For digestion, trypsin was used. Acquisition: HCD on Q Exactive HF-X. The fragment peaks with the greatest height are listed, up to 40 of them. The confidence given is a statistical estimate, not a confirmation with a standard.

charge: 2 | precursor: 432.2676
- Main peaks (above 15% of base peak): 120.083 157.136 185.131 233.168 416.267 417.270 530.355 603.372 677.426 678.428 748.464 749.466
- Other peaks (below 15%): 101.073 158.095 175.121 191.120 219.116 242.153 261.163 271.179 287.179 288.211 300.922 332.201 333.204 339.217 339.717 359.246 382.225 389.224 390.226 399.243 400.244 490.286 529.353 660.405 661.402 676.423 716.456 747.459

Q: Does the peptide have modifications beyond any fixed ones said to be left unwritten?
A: No, there is none to report.

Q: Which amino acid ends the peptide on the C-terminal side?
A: Arginine, R.

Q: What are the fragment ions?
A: 175.121 (y1 +R), 359.246 (y3 +AI), 490.286 (y4 +M), 603.372 (y5 +I), 716.456 (y6 +I), 261.163 (b2 +FI), 158.095 (y1-NH3), 271.179 (y2-NH3), 233.168 (a2), 120.083 (immonium F)

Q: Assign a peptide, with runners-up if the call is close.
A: FIIMAIR (99%)
Probable co-eluting peptide: LAFLQLR, 2+, precursor 430.78. Ions: 185.131 (b2), 332.201 (b3), 416.267 (y3), 529.353 (y4), 676.423 (y5), 747.459 (y6)